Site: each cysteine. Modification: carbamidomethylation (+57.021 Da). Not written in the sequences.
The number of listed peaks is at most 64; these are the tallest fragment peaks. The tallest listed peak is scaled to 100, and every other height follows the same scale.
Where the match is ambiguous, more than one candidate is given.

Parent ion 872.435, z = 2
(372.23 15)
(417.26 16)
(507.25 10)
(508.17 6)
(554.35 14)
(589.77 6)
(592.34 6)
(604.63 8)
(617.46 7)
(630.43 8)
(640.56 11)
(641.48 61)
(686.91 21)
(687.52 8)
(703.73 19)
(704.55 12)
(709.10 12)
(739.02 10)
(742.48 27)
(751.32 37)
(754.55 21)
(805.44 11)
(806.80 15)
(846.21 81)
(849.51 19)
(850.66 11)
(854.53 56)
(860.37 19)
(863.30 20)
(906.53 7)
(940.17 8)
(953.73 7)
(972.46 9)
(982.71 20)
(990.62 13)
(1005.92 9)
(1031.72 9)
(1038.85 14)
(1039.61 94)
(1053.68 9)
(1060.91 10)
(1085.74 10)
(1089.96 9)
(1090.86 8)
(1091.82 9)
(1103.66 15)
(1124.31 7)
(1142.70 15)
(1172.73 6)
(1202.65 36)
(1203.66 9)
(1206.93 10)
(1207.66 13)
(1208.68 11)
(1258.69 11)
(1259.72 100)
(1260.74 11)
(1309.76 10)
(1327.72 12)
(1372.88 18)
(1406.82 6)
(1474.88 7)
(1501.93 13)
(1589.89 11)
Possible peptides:
#1 LEELGYGDLISHFDK[+8.0142] - 0.99
Modifications: a heavy SILAC label on K15
Chemical formula: C73[13C]6H118N16[15N]2O26
Matched intensity: 53%
Organism: Staphylococcus aureus
Observed mass: 1742.855 Da
Stretches of unproven order: L1-E2, D8-L9
Explained peaks: 372.23: b3; 417.26: y3; 554.35: y4; 630.43: y11^2; 641.48: y5; 686.91: y12^2; 687.52: b6-H2O; 751.32: y13^2; 754.55: y6; 849.51: a8 or y7-H2O; 982.71: y8; 990.62: b9; 1039.61: y9; 1085.74: b10-H2O; 1103.66: b10; 1172.73: b11-H2O; 1202.65: y10; 1203.66: y10+i; 1259.72: y11; 1260.74: y11+i; 1309.76: b12-H2O; 1327.72: b12; 1372.88: y12; 1474.88: b13; 1501.93: y13; 1589.89: b14

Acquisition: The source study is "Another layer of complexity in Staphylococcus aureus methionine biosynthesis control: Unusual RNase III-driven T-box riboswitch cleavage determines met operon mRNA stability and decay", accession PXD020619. Species sampled: Staphylococcus aureus subsp. aureus str. Newman. The enzyme used for digestion was trypsin. Fragment masses are of low resolution, good to about 0.5 m/z.